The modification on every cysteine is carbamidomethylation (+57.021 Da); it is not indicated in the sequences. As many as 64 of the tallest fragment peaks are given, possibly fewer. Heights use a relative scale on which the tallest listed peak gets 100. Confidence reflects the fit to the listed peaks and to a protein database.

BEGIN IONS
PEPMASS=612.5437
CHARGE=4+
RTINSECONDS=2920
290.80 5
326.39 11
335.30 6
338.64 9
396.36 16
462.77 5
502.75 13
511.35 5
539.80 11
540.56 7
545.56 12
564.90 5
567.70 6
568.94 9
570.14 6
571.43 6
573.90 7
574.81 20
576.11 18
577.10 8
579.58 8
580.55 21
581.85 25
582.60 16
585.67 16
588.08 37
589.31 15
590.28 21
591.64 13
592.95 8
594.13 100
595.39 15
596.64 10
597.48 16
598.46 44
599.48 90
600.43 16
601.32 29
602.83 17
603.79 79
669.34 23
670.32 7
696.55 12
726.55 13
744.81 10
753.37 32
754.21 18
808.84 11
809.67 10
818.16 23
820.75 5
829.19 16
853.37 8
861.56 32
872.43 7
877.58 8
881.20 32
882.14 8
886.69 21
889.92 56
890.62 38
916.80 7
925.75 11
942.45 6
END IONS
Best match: no reliable match
Observed mass: 2446.146 Da

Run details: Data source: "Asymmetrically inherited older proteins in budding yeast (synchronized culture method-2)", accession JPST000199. Sample from Saccharomyces cerevisiae. The protease used was trypsin. Tandem mass spectra were obtained on LTQ Orbitrap. Fragments were measured at unit resolution, so match them within 0.5 m/z.